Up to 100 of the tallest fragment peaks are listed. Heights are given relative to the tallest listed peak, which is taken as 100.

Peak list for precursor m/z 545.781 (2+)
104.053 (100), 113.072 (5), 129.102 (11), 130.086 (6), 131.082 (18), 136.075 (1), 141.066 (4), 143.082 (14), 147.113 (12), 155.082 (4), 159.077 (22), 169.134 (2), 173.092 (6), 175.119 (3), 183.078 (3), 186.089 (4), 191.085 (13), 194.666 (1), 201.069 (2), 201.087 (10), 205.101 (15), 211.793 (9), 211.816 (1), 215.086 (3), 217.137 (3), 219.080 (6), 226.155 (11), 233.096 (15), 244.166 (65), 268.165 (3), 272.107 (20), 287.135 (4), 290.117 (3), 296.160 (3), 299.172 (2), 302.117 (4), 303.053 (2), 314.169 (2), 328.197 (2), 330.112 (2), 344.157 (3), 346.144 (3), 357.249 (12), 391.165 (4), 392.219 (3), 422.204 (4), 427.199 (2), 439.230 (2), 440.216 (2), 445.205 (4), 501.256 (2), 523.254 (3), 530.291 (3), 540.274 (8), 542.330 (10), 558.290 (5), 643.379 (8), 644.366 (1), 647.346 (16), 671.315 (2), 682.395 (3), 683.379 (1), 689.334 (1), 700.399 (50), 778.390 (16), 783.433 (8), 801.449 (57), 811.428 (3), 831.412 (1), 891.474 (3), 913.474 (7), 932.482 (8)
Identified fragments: 147.113 -> y(1)+ +K, 244.166 -> y(2)+ +P, 357.249 -> y(3)+ +L, 542.330 -> y(5)+ +GQ, 643.379 -> y(6)+ +T, 700.399 -> y(7)+ +G, 801.449 -> y(8)+ +T, 932.482 -> y(9)+ +M, 159.077 -> b(2)+ +AS, 290.117 -> b(3)+ +M, 391.165 -> b(4)+ +T, 129.102 -> y(1)-H2O+, 130.086 -> y(1)-NH3+, 226.155 -> y(2)-H2O+, 682.395 -> y(7)-H2O+, 683.379 -> y(7)-NH3+, 783.433 -> y(8)-H2O+, 392.219 -> y(8)-H2O++, 501.256 -> y(10)-H2O++, 141.066 -> b(2)-H2O+, 272.107 -> b(3)-H2O+, 131.082 -> a(2)+, 186.089 -> internal GQ, 191.085 -> internal SM-CO, 201.069 -> internal SM-H2O, 205.101 -> internal MT-CO, 215.086 -> internal MT-H2O, 219.080 -> internal SM, 233.096 -> internal MT, 287.135 -> internal TGQ, 299.172 -> internal GQL, 344.157 -> internal GTGQ, 104.053 -> M immonium
Shortlist:
#1 ASMTGTGQLPK (99%)
Modified residues: none; Molecular formula: C45H79N13O16S; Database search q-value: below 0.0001; Protein: Serine--tRNA ligase (serS, P37464); Protein positions: 203-213; Organism: Bacillus subtilis; Observed mass: 1089.547 Da

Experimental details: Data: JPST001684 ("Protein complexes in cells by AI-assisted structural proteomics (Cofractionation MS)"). Species of origin: Bacillus subtilis subsp. subtilis str. 168. Sample details: strain: 168. Protease: trypsin. The mass spectrometer used for acquisition was Q Exactive.